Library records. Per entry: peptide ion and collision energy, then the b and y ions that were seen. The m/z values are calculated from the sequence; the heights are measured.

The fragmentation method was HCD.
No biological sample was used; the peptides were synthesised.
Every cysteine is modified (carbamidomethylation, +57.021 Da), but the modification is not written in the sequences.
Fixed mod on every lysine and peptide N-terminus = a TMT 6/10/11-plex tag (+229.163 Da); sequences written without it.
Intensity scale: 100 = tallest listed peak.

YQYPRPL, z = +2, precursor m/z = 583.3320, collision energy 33
(937.509, 5) (b5)
(781.408, 2) (b4)
(773.430, 11) (y6)
(684.355, 35) (b3)
(645.372, 8) (y5)
(521.292, 27) (b2)
(517.785, 7) (b6^2+)
(482.309, 13) (y4)
(469.258, 100) (b5^2+)
(393.234, 17) (b1)
(229.155, 53) (y2)

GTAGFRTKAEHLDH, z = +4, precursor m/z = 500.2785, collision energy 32
(807.959, 2) (b11^2+)
(739.430, 1) (b10^2+)
(615.012, 100) (b13^3+)
(590.320, 2) (y8^2+)
(576.670, 15) (b12^3+)
(538.975, 25) (b11^3+)
(521.247, 1) (y4)
(516.298, 2) (b4)
(459.276, 1) (b3)
(410.237, 2) (b6^2+)
(388.239, 2) (b2)
(384.188, 2) (y3)
(271.104, 10) (y2)
(156.077, 37) (y1)

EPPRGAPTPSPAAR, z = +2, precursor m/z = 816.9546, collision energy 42
(1035.578, 3) (b8)
(924.490, 25) (y10)
(867.468, 5) (y9)
(796.431, 25) (y8)
(729.899, 6) (b13^2+)
(709.419, 5) (b4)
(699.378, 3) (y7)
(694.380, 10) (b12^2+)
(637.852, 100) (y13^2+)
(610.335, 4) (b10^2+)
(598.331, 12) (y6)
(589.325, 10) (y12^2+)
(518.293, 5) (b8^2+)
(501.278, 3) (y5)
(456.266, 10) (b2)
(414.246, 15) (y4)
(359.213, 64) (b1)
(246.156, 4) (y2)
(175.119, 65) (y1)

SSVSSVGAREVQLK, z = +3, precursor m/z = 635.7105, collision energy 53
(904.494, 6) (b8)
(833.457, 17) (b7)
(776.435, 9) (b6)
(716.487, 5) (y4)
(677.367, 57) (b5)
(617.418, 10) (y3)
(595.322, 4) (b10^2+)
(590.335, 53) (b4)
(530.801, 5) (b9^2+)
(503.303, 52) (b3)
(489.360, 30) (y2)
(404.234, 100) (b2)
(376.276, 63) (y1)
(317.202, 68) (b1)